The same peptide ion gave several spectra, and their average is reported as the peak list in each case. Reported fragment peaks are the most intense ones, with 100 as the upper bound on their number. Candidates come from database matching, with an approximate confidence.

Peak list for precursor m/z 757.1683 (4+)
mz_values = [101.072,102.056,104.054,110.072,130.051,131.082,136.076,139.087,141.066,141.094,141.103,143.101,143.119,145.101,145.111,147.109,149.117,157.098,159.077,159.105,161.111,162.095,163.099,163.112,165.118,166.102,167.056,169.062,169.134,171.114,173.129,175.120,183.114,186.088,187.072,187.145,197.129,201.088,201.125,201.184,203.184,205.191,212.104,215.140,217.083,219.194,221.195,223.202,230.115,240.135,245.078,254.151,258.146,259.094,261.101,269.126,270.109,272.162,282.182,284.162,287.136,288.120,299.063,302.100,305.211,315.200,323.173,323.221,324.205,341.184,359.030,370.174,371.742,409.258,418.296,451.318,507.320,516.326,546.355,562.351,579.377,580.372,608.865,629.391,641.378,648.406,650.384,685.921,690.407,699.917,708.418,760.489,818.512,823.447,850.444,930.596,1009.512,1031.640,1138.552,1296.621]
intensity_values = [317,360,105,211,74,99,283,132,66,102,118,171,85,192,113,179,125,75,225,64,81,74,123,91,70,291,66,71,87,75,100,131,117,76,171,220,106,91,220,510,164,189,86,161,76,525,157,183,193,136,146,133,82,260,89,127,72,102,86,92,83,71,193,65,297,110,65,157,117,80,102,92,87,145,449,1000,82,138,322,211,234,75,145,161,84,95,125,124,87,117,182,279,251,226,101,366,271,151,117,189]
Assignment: (+304.21)-LQTLGLTQGTVVTISAEGEDEQK(+304.21)
Match confidence: 0.99
Molecular formula: C116[13C]14H221N33[15N]2O46; Share of listed intensity explained: 38%; Bond coverage: 12 of 22; Protein's organism: Escherichia coli; Order taken from the database: T3-L4, G5-L6, Q8-I14, S15-A16, G18-E19
Annotated peaks: 101.072 is Q immonium | 102.056 is E immonium | 240.135 is int(GTV-H2O) | 254.151 is int(TLG-H2O) | 258.146 is int(GTV) | 269.126 is int(TQG-H2O) | 270.109 is int(SAE-H2O) | 272.162 is int(TLG) | 287.136 is int(TQG) | 288.120 is int(SAE) | 302.100 is int(GED) | 305.211 is cleaved tag | 418.296 is b1 | 451.318 is y1 | 546.355 is b2 | 562.351 is y2-NH3 | 579.377 is y2 | 580.372 is y2 13C | 629.391 is b3-H2O | 690.407 is y3-H2O | 708.418 is y3 | 760.489 is b4 | 823.447 is y4 | 930.596 is b6 | 1009.512 is y6 | 1031.640 is b7 | 1138.552 is y7 | 1296.621 is y9

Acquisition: The material is from Escherichia coli. Spectra were acquired by HCD fragmentation.